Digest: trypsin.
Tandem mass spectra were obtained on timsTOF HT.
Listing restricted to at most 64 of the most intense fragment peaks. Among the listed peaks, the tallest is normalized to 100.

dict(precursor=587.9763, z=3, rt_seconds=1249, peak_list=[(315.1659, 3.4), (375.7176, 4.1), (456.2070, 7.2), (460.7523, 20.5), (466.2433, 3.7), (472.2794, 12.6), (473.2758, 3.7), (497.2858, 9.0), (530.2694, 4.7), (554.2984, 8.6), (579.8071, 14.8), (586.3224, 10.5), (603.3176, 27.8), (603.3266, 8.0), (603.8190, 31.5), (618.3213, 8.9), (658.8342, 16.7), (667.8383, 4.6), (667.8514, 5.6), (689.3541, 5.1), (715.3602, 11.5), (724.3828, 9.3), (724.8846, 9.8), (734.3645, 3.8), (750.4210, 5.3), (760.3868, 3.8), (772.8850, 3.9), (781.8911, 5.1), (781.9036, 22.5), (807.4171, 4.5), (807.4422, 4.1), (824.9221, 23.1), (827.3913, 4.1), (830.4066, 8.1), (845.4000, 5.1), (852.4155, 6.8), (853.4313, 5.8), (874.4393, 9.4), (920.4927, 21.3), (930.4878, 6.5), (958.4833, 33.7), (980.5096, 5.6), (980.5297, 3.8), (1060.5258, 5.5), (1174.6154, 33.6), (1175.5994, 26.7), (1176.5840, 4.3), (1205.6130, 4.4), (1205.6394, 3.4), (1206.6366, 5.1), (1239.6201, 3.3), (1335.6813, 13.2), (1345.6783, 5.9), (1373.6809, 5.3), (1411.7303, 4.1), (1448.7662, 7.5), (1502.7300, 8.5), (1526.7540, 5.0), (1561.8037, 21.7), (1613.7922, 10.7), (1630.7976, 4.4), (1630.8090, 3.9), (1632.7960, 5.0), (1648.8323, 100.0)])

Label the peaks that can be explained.
y4 (472.2794), y5 (586.3224), y6 (715.3602), y7 (852.4155), y8 (980.5096), y10 (1205.6394), y10(2+) (603.3176), y11(2+) (667.8383), y12(2+) (724.3828), y13 (1561.8037), y14 (1648.8323), y14(2+) (824.9221), b3 (315.1659), b10 (1176.5840), y11-H2O(2+) (658.8342), y13-NH3(2+) (772.8850), y14-H2O (1630.8090), b10-H2O(2+) (579.8071), y10(2+) M+1 (603.8190), y12(2+) M+1 (724.8846), y10 M+1 (1206.6366)

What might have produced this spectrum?
#1 ISNLEPQKHENPVEK	0.99

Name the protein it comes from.
NifU family protein (D1631_16100, A0A3M7L5M2), residues 192 to 206.

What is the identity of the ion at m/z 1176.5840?
mz=1176.5840; ion=b10; description=the first 10 residues (ISNLEPQKHE), charge 1+

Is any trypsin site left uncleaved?
1, located after K8.